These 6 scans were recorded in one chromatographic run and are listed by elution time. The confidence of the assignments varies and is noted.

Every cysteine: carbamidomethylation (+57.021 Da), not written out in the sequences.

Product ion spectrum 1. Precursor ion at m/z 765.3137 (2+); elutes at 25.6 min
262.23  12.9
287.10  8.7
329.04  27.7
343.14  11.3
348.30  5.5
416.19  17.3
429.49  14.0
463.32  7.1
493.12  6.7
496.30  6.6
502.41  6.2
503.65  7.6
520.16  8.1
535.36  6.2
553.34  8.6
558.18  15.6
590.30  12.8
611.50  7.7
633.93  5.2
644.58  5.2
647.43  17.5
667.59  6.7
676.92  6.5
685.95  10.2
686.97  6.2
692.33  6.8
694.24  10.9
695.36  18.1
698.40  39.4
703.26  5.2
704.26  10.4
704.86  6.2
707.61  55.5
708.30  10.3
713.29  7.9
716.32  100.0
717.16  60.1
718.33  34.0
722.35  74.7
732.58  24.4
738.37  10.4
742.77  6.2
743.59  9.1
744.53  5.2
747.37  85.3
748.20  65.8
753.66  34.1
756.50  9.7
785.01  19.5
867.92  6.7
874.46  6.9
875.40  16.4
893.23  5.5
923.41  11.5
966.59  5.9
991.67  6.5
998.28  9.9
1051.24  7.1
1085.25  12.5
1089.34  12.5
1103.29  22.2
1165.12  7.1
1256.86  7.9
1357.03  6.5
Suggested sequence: S[Phospho]TGDSQNLGSSSPGR, 85%; ST[Phospho]GDSQNLGSSSPGR, 10%
Localization is not certain.
Theoretical neutral mass: 1528.6155 Da; Precursor error: -1.7 ppm; Intensity explained: 24%; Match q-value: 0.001
Assignments (top candidate): 716.32 (p-H3PO4 2+); 329.04 (y3); 1103.29 (b12-H3PO4); 647.43 (y7); 416.19 (y4); 558.18 (b6-H3PO4); 590.30 (y6); 1089.34 (y11); 923.41 (b9-NH3); 343.14 (b4-H3PO4); 756.50 (p-H2O 2+); 874.46 (y9)

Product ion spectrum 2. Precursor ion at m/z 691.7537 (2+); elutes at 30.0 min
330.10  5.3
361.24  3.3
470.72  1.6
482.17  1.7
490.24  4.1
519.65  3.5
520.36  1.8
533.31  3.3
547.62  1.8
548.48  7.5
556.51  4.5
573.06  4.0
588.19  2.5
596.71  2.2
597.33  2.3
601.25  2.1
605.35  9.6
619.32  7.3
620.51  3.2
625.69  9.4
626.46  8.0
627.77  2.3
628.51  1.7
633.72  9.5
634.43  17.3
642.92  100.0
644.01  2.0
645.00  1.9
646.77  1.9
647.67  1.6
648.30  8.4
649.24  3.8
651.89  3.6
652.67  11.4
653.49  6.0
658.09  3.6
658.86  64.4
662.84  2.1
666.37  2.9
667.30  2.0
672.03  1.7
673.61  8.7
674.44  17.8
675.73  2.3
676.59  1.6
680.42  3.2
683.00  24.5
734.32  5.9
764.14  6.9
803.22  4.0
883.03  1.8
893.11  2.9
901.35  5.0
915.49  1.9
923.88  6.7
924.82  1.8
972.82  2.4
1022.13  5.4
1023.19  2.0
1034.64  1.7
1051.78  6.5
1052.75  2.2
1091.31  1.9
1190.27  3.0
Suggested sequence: [Acetyl]-MNGHS[Phospho]DEESVR, 99%
Theoretical neutral mass: 1381.4970 Da; Precursor error: -3.0 ppm; Intensity explained: 43%; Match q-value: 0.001
Assignments: 642.92 (p-H3PO4 2+); 683.00 (p-H2O 2+); 605.35 (y10 2+); 619.32 (y5); 764.14 (b6); 734.32 (y6); 1022.13 (b8); 901.35 (y7); 490.24 (y4); 803.22 (y7-H3PO4); 519.65 (y8 2+); 361.24 (y3); 620.51 (y5 13C); 1190.27 (b10-H2O); 893.11 (b7); 601.25 (y5-H2O); 1023.19 (b8 13C); 1091.31 (b9-H2O); 482.17 (b4)

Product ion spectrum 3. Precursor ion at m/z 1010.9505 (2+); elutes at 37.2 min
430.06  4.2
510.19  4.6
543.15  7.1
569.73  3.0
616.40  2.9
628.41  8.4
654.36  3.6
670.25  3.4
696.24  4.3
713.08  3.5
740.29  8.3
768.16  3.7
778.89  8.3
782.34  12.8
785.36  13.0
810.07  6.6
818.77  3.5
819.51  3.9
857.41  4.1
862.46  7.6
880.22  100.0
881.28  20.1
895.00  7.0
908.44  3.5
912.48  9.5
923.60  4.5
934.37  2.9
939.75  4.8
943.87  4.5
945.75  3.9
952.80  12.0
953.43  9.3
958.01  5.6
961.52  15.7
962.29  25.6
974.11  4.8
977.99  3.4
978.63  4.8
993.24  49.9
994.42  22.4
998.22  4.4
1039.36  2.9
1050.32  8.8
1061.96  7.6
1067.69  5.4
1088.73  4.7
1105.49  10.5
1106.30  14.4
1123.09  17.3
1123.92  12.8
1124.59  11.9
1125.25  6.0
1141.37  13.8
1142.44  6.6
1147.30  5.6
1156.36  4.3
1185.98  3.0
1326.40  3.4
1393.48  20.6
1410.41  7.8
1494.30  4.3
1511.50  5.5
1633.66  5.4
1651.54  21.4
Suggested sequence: LGVDQDGTANGLPSGEGT[Phospho]PR, 85%; LGVDQDGTANGLPS[Phospho]GEGTPR, 10%
Localization is not certain.
Theoretical neutral mass: 2019.8899 Da; Precursor error: -1.7 ppm; Intensity explained: 55%; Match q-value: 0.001
Assignments (top candidate): 880.22 (y8); 993.24 (y9); 962.29 (p-H3PO4 2+); 994.42 (y9 13C); 1651.54 (b18-H3PO4); 1393.48 (y14); 881.28 (y8 13C); 1141.37 (b12); 782.34 (y8-H3PO4); 953.43 (b10-H2O); 1050.32 (y10); 1410.41 (y15-H3PO4); 1142.44 (b12 13C); 1147.30 (y11-NH3); 1511.50 (b16); 510.19 (y4); 696.24 (y6); 857.41 (b9); 768.16 (b8-H2O); 818.77 (y16 2+)

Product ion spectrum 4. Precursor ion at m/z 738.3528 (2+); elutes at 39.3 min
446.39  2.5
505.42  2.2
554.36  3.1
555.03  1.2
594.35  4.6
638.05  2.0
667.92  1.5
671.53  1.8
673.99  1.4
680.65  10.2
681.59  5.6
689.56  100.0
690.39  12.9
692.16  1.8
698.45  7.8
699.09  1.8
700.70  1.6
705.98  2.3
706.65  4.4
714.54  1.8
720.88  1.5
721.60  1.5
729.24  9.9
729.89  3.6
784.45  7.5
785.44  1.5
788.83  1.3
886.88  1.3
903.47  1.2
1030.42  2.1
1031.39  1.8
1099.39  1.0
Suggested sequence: [Gln->pyro-Glu]-QQERS[Phospho]PLQSLAR, 90%
Theoretical neutral mass: 1474.6930 Da; Precursor error: -1.3 ppm; Intensity explained: 65%; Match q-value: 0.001
Assignments: 689.56 (p-H3PO4 2+); 729.24 (p-H2O 2+); 784.45 (y7); 594.35 (b5-H3PO4); 554.36 (y9 2+); 446.39 (y4); 505.42 (y9-H3PO4 2+); 1030.42 (b8); 785.44 (y7 13C)

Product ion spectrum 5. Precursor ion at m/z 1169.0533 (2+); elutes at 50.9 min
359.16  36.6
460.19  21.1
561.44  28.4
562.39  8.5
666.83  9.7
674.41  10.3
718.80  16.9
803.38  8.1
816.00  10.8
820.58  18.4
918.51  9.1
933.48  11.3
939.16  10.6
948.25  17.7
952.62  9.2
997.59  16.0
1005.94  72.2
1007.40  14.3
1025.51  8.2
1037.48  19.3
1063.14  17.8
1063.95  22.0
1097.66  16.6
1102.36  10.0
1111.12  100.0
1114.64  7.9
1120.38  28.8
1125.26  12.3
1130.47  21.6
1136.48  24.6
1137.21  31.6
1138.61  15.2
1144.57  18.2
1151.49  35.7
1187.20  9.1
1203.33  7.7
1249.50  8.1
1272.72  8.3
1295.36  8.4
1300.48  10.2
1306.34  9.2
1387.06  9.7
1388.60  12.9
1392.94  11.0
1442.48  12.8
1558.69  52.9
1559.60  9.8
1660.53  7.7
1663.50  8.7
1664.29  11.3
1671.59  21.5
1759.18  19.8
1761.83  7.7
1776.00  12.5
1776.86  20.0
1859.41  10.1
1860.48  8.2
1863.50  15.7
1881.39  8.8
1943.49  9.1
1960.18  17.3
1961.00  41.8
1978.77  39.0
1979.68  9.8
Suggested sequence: LVNPLELGNSS[Phospho]SQDEITTPSR, 55%; LVNPLELGNSSS[Phospho]QDEITTPSR, 45%
Localization is not certain.
Assignments (top candidate): 1005.94 (y18 2+); 1558.69 (y14); 1961.00 (b18-H2O); 1978.77 (b18); 359.16 (y3); 1120.38 (p-H3PO4 2+); 561.44 (y5); 1671.59 (y15); 460.19 (y4); 1776.86 (b16); 1037.48 (b10); 1063.14 (y19 2+); 933.48 (b9-NH3); 674.41 (y6); 1300.48 (y11); 1979.68 (b18 13C); 1559.60 (y14 13C); 918.51 (y8); 1663.50 (b15); 562.39 (y5 13C); 803.38 (y7)

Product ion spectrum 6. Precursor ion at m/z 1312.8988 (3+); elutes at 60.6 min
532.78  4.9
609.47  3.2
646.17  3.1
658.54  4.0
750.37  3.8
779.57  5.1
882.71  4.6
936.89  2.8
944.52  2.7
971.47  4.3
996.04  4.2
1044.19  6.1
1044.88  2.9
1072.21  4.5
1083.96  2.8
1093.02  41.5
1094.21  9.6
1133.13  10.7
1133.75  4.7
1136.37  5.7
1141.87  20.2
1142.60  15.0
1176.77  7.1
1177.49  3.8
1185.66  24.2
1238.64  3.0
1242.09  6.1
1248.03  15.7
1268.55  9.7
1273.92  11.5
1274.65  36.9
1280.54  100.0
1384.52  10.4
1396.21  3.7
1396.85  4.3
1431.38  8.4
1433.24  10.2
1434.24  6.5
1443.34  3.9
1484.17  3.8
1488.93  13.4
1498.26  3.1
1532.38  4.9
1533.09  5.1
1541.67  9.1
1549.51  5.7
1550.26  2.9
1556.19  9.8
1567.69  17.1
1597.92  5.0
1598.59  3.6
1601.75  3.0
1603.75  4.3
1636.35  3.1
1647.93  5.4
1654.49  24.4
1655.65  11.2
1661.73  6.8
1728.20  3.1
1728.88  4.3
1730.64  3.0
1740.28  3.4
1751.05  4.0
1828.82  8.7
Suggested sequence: GPLLFSGALSEGQFYSPPESFAGS[Phospho]DNES[Phospho]DEEVTGKK, 30%; GPLLFSGALSEGQFYSPPESFAGS[Phospho]DNESDEEVT[Phospho]GKK, 20%; GPLLFSGALSEGQFYSPPES[Phospho]FAGSDNES[Phospho]DEEVTGKK, 10%; GPLLFSGALSEGQFYSPPESFAGSDNES[Phospho]DEEVT[Phospho]GKK, 10%; something else, 30%
Localization is not certain.
Assignments (top candidate): 1280.54 (p-H3PO4 3+); 1093.02 (y20-H3PO4 2+ or y19 2+); 1654.49 (y14); 1185.66 (y21 2+); 1141.87 (y20 2+ or b22 2+); 1567.69 (b15); 1488.93 (y26-H2O 2+ or y26-NH3 2+); 1655.65 (y14 13C); 1133.13 (b22-H2O 2+ or y20-H2O 2+); 1384.52 (b27-H3PO4 2+ or y25-H3PO4 2+); 1433.24 (b27 2+ or y25 2+); 1661.73 (y30 2+); 1136.37 (y21-H3PO4 2+); 996.04 (y18-H3PO4 2+); 750.37 (y13-H3PO4 2+); 609.47 (y11-H3PO4 2+)

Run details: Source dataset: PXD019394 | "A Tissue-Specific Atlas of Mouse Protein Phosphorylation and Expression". The biological source of the sample is Mus musculus. Recorded for this sample: run type: fraction series; material: testis; extract: phosphopeptides, SCX-IMAC enrichment; fraction: 4. The digest was prepared with trypsin. Acquisition: CID on LTQ Orbitrap. MS2 resolution: low (0.5 m/z tolerance).